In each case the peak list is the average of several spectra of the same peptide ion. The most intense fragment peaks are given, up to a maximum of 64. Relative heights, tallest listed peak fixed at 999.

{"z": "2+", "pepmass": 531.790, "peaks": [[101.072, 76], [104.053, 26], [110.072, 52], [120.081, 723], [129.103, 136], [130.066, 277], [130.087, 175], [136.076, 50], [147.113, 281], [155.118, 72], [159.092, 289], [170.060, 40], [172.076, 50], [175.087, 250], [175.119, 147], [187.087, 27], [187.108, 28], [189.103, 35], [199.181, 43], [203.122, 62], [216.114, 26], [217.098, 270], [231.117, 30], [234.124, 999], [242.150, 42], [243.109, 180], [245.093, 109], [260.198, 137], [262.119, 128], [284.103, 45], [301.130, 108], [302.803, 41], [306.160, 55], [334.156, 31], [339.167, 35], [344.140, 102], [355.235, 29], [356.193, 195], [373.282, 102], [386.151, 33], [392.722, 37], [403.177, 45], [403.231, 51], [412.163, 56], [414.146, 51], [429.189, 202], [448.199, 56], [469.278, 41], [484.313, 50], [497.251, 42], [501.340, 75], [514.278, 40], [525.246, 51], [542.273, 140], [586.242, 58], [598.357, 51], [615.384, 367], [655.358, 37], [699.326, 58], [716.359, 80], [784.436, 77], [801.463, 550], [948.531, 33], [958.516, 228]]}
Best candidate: NFWNQLIK
How sure: very strong
Modifications: none | Explained intensity: 68% | Cleavages seen: 7 of 7
Annotated peaks:
234.124  a2
120.081  imm(F)
801.463  y6
615.384  y5
159.092  imm(W)
147.113  y1
429.189  internal WNQ
356.193  internal NQL
243.109  internal NQ
130.087  y1-NH3
542.273  internal WNQL
260.198  y2
129.103  y1-H2O
262.119  b2
245.093  b2-NH3
301.130  internal WN
373.282  y3
784.436  y6-NH3
101.072  imm(Q)
501.340  y4
448.199  b3
306.160  internal FW-CO
598.357  y5-NH3
484.313  y4-NH3
242.150  internal QL
469.278  internal NQLI
392.722  y6-NH3 2+
948.531  y7
334.156  internal FW
355.235  internal QLI

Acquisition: The sample material stems from Escherichia coli. These are HCD spectra.